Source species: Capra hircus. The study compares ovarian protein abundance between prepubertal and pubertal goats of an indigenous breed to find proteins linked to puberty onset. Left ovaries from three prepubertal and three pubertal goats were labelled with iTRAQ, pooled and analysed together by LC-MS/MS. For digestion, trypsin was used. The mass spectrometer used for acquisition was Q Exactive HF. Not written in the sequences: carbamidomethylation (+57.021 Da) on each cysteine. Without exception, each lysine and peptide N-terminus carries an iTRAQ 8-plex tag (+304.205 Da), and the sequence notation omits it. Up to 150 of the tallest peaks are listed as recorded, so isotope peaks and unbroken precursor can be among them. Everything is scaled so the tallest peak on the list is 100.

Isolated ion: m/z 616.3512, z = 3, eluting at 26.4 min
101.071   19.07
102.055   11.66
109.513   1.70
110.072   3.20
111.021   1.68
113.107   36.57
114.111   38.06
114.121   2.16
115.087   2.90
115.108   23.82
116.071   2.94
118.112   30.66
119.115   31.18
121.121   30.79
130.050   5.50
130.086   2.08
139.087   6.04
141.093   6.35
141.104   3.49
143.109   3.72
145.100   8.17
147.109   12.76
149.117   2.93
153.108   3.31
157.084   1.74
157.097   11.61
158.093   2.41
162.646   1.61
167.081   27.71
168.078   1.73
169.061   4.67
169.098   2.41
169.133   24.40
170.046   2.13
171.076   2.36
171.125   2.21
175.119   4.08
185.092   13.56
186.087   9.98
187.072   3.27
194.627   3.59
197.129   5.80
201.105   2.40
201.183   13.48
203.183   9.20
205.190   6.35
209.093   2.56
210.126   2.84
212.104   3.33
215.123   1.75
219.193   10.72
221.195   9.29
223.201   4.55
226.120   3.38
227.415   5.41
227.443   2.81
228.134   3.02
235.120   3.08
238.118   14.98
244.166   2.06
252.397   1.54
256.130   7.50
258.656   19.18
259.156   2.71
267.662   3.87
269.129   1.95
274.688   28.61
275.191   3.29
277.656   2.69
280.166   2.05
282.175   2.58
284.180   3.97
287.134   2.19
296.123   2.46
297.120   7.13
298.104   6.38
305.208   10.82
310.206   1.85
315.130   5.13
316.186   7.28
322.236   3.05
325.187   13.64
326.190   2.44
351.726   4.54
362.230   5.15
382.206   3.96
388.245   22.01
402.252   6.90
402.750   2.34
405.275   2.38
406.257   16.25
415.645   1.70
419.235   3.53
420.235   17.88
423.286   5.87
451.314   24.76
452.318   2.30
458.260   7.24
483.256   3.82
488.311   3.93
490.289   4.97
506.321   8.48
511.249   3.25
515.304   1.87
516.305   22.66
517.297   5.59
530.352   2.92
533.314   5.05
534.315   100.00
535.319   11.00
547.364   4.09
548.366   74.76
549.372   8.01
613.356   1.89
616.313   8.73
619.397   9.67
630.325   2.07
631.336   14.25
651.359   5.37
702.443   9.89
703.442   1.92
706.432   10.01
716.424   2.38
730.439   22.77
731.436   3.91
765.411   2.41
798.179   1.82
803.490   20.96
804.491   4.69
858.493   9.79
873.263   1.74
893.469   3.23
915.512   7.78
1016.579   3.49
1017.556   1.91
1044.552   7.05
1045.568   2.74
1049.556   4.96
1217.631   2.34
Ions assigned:
mz,ion
451.314,y1 +K
548.366,y2 +P
274.688,y2++
619.397,y3 +A
310.206,y3++
706.432,y4 +S
803.490,y5 +P
402.252,y5++
406.257,b1 +T
534.315,b2 +Q
730.439,b4 +PV
858.493,b5 +Q
915.512,b6 +G
1044.552,b7 +E
458.260,y6-NH3++
516.305,b2-H2O
613.356,b3-H2O
506.321,a2
702.443,a4
157.097,internal-PS-CO
158.093,internal-QG-CO
167.081,internal-PS-H2O
169.061,internal-GE-H2O
169.133,internal-PV-CO
185.092,internal-PS
186.087,internal-QG
187.072,internal-GE
197.129,internal-PV
228.134,internal-VQ
238.118,internal-PSA-H2O
256.130,internal-PSA
315.130,internal-QGE
325.187,internal-QPV
382.206,internal-PVQG
511.249,internal-PVQGE
101.071,Imm-Q
102.055,Imm-E
305.208,intact tag
113.107,reporter
114.111,reporter
114.121,reporter
115.108,reporter
118.112,reporter
119.115,reporter
121.121,reporter
275.191,y2++ isotope
326.190,internal-QPV isotope
402.750,y5++ isotope
452.318,y1 isotope
535.319,b2 isotope
549.372,y2 isotope
703.442,a4 isotope
731.436,b4 isotope
804.491,y5 isotope
Candidates, best first:
1. TQPVQGEPSAPK (99%)
Mods: only the fixed ones | Elemental formula: C67[13C]14H135N21[15N]2O25 | Matched intensity: 68% | Residues whose order the peaks leave open: P3-V4